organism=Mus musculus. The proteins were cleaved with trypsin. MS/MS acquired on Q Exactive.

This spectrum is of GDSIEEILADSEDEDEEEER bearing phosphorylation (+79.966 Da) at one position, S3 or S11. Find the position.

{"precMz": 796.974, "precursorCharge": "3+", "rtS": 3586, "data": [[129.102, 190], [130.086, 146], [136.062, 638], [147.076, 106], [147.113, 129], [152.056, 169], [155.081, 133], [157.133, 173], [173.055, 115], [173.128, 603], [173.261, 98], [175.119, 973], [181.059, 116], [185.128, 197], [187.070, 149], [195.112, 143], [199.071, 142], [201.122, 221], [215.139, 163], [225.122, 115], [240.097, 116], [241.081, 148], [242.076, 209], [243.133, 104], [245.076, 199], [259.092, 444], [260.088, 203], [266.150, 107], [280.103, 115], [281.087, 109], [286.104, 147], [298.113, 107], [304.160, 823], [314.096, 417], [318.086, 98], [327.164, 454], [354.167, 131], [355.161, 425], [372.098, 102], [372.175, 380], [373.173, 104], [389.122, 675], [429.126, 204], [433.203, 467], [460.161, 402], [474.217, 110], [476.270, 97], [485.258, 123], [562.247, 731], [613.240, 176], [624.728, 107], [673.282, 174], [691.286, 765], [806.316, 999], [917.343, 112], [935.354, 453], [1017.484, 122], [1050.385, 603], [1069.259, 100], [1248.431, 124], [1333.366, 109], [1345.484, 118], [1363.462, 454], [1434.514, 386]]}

S11 is the site: GDSIEEILADS[Phospho]EDEDEEEER. S11 fits b3 at 260.088 and b4 at 373.173; the alternative, S3, fails to.

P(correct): 99%
Fragment matches: internal LA-28 (157.13) | b2 (173.06) | internal SI-28 (173.13) | y1 (175.12) | internal LA (185.13) | internal AD (187.07) | internal SI (201.12) | internal IE-28 (215.14) | internal IE-18 (225.12) | internal EE-18 (241.08) | b3-18 (242.08) | internal IE (243.13) | internal ED (245.08) | internal EE (259.09) | b3 (260.09) | y2 (304.16) | internal IEE-18 (354.17) | b4-18 (355.16) | internal IEE (372.18) | b4 (373.17) | y3 (433.20) | internal IEEI (485.26) | y4 (562.25) | b6-18 (613.24) | y10-98^2 (624.73) | y5-18 (673.28) | y5 (691.29) | y6 (806.32) | y7-18 (917.34) | y7 (935.35) | y8 (1050.39) | y10-98 (1248.43) | y11-98 (1363.46) | y12-98 (1434.51)